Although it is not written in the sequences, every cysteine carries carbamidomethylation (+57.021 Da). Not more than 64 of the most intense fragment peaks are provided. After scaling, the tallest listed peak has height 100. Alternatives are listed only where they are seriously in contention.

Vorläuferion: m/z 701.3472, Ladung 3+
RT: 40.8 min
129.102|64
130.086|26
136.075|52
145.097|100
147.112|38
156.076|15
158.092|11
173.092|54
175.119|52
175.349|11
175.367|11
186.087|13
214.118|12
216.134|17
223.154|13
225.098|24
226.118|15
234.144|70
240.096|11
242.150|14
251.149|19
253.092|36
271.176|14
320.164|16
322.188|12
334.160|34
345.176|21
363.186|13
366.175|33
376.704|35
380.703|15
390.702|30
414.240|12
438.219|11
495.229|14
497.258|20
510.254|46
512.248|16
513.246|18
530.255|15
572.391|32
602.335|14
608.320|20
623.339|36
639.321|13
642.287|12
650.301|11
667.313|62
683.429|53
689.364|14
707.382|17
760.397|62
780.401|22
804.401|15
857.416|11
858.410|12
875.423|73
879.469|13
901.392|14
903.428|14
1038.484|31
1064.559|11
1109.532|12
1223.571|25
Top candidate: TANKDHLVNAYN(deam)HLFESK (confidence 99%)
Theoretical neutral mass: 2101.0229 Da
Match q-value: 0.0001
Protein match: Peptidyl-prolyl cis-trans isomerase FKBP3 (Fkbp3, Q62446)
Location: 53-70
Measured neutral mass: 2101.020 Da
Stretches of unproven order: T1-A2, N3-D5
Fragment ions:
- y1-H2O, 129.10
- y1-NH3, 130.09
- imm Y, 136.08
- a2, 145.10
- y1, 147.11
- AN-CO internal, 158.09
- b2, 173.09
- AN internal, 186.09
- VN internal, 214.12
- y2-H2O, 216.13
- HL-CO internal, 223.15
- DH-CO internal, 225.10
- y2, 234.14
- HL internal, 251.15
- DH internal, 253.09
- b6 2+, 334.16
- y3-H2O, 345.18
- y3, 363.19
- DHL internal, 366.18
- y6 2+, 380.70
- b7 2+, 390.70
- y7 2+, 438.22
- NKDH internal, 495.23
- b9 2+, 497.26
- y4, 510.25
- b5-H2O, 512.25
- N(deam)HLF internal, 513.25
- b5, 530.26
- y5, 623.34
- a6, 639.32
- b6, 667.31
- y6, 760.40
- b7, 780.40
- y7-H2O, 857.42
- y7, 875.42
- b8, 879.47
- y8, 1038.48
- y9, 1109.53
- y10, 1223.57

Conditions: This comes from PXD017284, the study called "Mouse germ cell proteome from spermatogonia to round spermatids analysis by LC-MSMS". The sample under study is from Mus musculus. Conditions of this sample: material: male germ cells; fraction: fraction 2. enzyme=trypsin. Mass spectrometer: Q Exactive HF. Fragmentation method: HCD.